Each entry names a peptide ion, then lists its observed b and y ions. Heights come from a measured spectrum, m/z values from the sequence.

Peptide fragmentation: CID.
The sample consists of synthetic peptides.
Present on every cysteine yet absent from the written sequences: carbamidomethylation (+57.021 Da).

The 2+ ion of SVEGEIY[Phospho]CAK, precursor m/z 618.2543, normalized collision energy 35
[187.108,10.0] <b2>
[218.150,2.0] <y2>
[316.150,12.0] <b3>
[367.651,5.0] <y5(2+)>
[373.172,4.0] <b4>
[378.181,12.0] <y3>
[432.172,4.0] <y6(2+)>
[502.214,10.0] <b5>
[525.204,100.0] <y8(2+)>
[574.738,4.0] <y9(2+)>
[621.210,2.0] <y4>
[734.294,43.0] <y5>
[858.328,5.0] <b7>
[863.337,6.0] <y6>
[920.358,58.0] <y7>
[1018.359,2.0] <b8>
[1049.401,32.0] <y8>
[1089.396,7.0] <b9>

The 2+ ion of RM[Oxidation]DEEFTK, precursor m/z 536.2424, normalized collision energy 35
[248.160,33.3] <y2>
[395.229,83.3] <y3>
[419.171,66.7] <b3>
[463.190,33.3] <b7(2+)>
[524.271,50.0] <y4>
[548.213,33.3] <b4>
[653.314,83.3] <y5>
[677.256,100.0] <b5>
[824.324,66.7] <b6>
[925.372,66.7] <b7>

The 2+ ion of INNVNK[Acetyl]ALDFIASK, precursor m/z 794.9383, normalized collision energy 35
[228.134,4.0] <b2>
[234.145,3.0] <y2>
[305.182,21.0] <y3>
[342.177,9.0] <b3>
[397.226,1.0] <y7(2+)>
[398.719,1.0] <b7(2+)>
[418.266,11.0] <y4>
[441.246,10.0] <b4>
[517.798,2.0] <y9(2+)>
[555.289,7.0] <b5>
[565.334,38.0] <y5>
[574.819,6.0] <y10(2+)>
[624.353,5.0] <y11(2+)>
[642.851,2.0] <b11(2+)>
[678.370,2.0] <b12(2+)>
[680.361,43.0] <y6>
[681.375,39.0] <y12(2+)>
[721.886,2.0] <b13(2+)>
[725.394,13.0] <b6>
[738.396,30.0] <y13(2+)>
[864.483,85.0] <y8>
[909.515,7.0] <b8>
[1024.542,21.0] <b9>
[1034.588,41.0] <y9>
[1148.631,100.0] <y10>
[1171.611,9.0] <b10>
[1247.699,21.0] <y11>
[1284.695,18.0] <b11>
[1355.732,5.0] <b12>
[1361.742,20.0] <y12>
[1442.764,5.0] <b13>

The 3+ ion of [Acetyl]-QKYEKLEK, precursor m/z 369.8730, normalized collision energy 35
[147.113,14.0] <y1>
[195.123,8.0] <y3(2+)>
[259.171,11.0] <y4(2+)>
[276.155,5.0] <y2>
[296.142,1.0] <b4(2+)>
[299.171,2.0] <b2>
[323.692,3.0] <y5(2+)>
[360.190,2.0] <b5(2+)>
[389.239,22.0] <y3>
[405.224,50.0] <y6(2+)>
[416.732,4.0] <b6(2+)>
[462.235,4.0] <b3>
[469.271,100.0] <y7(2+)>
[481.253,20.0] <b7(2+)>
[517.334,7.0] <y4>
[591.277,6.0] <b4>
[646.377,4.0] <y5>
[719.372,2.0] <b5>
[809.440,10.0] <y6>